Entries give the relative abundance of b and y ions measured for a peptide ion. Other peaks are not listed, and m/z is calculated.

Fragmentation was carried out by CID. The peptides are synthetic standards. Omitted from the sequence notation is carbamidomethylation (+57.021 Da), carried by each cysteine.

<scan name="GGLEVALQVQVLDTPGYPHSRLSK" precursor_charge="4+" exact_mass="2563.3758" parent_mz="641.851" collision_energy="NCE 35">
<mz_array>197.459 228.134 234.145 243.145 252.169 275.496 329.851 347.229 357.177 364.214 381.209 414.891 453.233 456.245 490.928 494.272 503.330 523.951 527.282 566.637 571.309 590.362 599.660 621.833 642.346 679.347 703.720 727.421 735.889 740.059 768.425 779.757 785.423 806.764 824.474 836.459 849.452 867.493 898.986 963.016 995.552 1019.558 1044.558 1055.076 1094.620 1104.610 1109.584 1242.659 1577.853</mz_array>
<intensity_array>1 6 1 3 1 1 1 1 8 2 2 4 2 23 9 2 1 7 23 20 19 2 48 24 1 83 100 8 79 4 23 32 57 5 4 2 41 13 18 1 9 2 1 1 10 1 1 1 1</intensity_array>
<label>"y5^3+" "b3" "y2" "y6^3+" "y4^2+" "y7^3+" "y8^3+" "y3" "b4" "y6^2+" "y10^3+" "y11^3+" "y12^3+" "b5" "y13^3+" "y8^2+" "y4" "y14^3+" "b6" "y15^3+" "y10^2+" "y5" "y16^3+" "y11^2+" "y17^3+" "y12^2+" "y19^3+" "y6" "y13^2+" "b21^3+" "b8" "y21^3+" "y14^2+" "b23^3+" "y7" "y23^3+" "y15^2+" "b9" "y16^2+" "y17^2+" "b10" "y18^2+" "y9" "y19^2+" "b11" "y20^2+" "b21^2+" "y11" "b16"</label>
</scan>

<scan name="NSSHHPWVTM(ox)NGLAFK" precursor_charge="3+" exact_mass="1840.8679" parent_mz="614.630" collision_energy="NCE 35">
<mz_array>183.113 202.082 213.590 268.166 282.120 289.114 294.181 325.187 365.218 398.705 423.686 426.173 449.229 473.220 478.302 498.763 523.744 535.324 563.232 591.802 597.261 640.329 649.367 654.283 660.285 682.794 708.858 739.336 774.854 777.388 796.402 820.904 846.364 848.388 864.420 897.450 945.433 996.518 1046.480 1182.598 1193.516 1279.650 1307.559 1416.709</mz_array>
<intensity_array>1 4 1 1 1 1 7 1 7 5 19 4 22 33 3 5 7 21 56 9 63 100 18 4 3 6 7 11 19 24 21 54 5 13 12 44 8 29 1 2 1 6 1 1</intensity_array>
<label>"y3^2+" "b2" "b4^2+" "y5^2+" "b5^2+" "b3" "y2" "y6^2+" "y3" "y7^2+" "b7^2+" "b4" "y8^2+" "b8^2+" "y4" "y9^2+" "b9^2+" "y5" "b5" "y10^2+" "b10^2+" "y11^2+" "y6" "b11^2+" "b6" "b12^2+" "y12^2+" "b13^2+" "b14^2+" "y13^2+" "y7" "y14^2+" "b7" "b15^2+" "y15^2+" "y8" "b8" "y9" "b9" "y10" "b10" "y11" "b11" "y12"</label>
</scan>

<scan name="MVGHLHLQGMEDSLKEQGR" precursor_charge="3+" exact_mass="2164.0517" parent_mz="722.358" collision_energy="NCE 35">
<mz_array>213.102 231.116 232.140 245.124 288.138 309.172 338.173 360.199 365.714 394.715 409.230 425.197 458.745 466.743 487.255 489.242 531.265 538.281 552.776 596.785 617.297 617.337 625.296 674.810 675.340 689.325 718.326 730.421 745.867 774.869 788.424 814.396 817.453 838.916 870.939 903.437 916.482 932.480 939.468 967.467 967.979 973.504 995.977 1017.513 1061.522 1104.544 1192.563 1233.587 1249.584 1348.614 1377.643 1435.646 1490.727 1548.730 1627.786 1740.870</mz_array>
<intensity_array>1 2 2 3 1 4 1 12 2 1 17 8 4 14 6 27 5 21 3 4 37 37 17 7 16 10 1 6 30 8 11 100 14 5 60 8 9 12 4 2 62 3 2 10 9 2 2 5 8 8 3 1 1 2 1 1</intensity_array>
<label>"b4^2+" "b2" "y2" "y4^2+" "b3" "y5^2+" "b6^2+" "y3" "y6^2+" "b7^2+" "y7^2+" "b4" "b8^2+" "y8^2+" "b9^2+" "y4" "y9^2+" "b5" "b10^2+" "y10^2+" "b11^2+" "y5" "y11^2+" "b12^2+" "b6" "y12^2+" "b13^2+" "y6" "y13^2+" "b14^2+" "b7" "y14^2+" "y7" "b15^2+" "y15^2+" "b16^2+" "b8" "y8" "y16^2+" "b17^2+" "y17^2+" "b9" "b18^2+" "y18^2+" "y9" "b10" "y10" "b11" "y11" "b12" "y12" "b13" "y13" "b14" "y14" "y15"</label>
</scan>